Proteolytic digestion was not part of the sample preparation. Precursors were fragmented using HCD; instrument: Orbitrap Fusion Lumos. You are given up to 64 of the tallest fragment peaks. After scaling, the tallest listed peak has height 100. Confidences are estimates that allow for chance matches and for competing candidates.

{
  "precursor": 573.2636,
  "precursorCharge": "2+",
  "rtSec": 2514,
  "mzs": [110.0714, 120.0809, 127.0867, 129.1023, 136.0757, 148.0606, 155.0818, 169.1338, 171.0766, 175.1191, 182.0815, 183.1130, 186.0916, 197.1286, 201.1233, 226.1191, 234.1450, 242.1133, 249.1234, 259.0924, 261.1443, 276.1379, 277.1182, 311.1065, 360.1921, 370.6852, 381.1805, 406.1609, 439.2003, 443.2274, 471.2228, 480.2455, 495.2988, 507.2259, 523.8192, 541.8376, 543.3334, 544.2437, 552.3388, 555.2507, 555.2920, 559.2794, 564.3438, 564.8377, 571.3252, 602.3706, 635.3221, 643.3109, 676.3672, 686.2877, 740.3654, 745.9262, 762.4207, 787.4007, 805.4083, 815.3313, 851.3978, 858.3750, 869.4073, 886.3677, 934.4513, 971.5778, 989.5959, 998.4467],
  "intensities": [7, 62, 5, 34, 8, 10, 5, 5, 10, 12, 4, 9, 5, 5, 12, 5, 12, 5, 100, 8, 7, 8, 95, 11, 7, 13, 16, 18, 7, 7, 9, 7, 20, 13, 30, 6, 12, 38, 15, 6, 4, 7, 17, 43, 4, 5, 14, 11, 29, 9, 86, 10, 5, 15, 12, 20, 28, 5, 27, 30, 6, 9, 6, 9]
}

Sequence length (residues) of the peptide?
Number of residues: 9.

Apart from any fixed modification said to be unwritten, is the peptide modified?
Yes. On the peptide: oxidation on M7.

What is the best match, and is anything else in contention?
FEEPVYM[Oxidation]KS
Chance of being right: 0.99

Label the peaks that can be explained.
  249.1234 a2
  277.1182 b2
  740.3654 y6
  120.0809 imm. F
  544.2437 y4
  676.3672 y6-CH4SO
  851.3978 y7-H2O
  869.4073 y7
  406.1609 b3
  381.1805 y3
  635.3221 internal PVYM[Oxidation]K
  507.2259 internal PVYM[Oxidation]
  370.6852 y6²⁺
  234.1450 y2
  805.4083 y7-CH4SO
  643.3109 y5
  311.1065 internal YM[Oxidation]
  998.4467 y8
  276.1379 internal M[Oxidation]K
  259.0924 internal EE
  136.0757 imm. Y
  480.2455 y4-CH4SO
  360.1921 internal PVY
  439.2003 internal YM[Oxidation]K
  934.4513 y8-CH4SO
  169.1338 internal PV-CO
  197.1286 internal PV

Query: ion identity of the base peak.
The ion a2 accounts for m/z 249.1234: the first 2 residues (FE), charge 1+, minus CO.

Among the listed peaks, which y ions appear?
y2, y3, y4, y5, y6, y7 and y8.

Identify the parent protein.
Cytochrome c oxidase subunit 1 (MT-CO1, P00395), residues 505 to 513.

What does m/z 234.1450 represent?
Ion: y2. m/z: 234.1450. Corresponds to the last 2 residues (KS), charge 1+.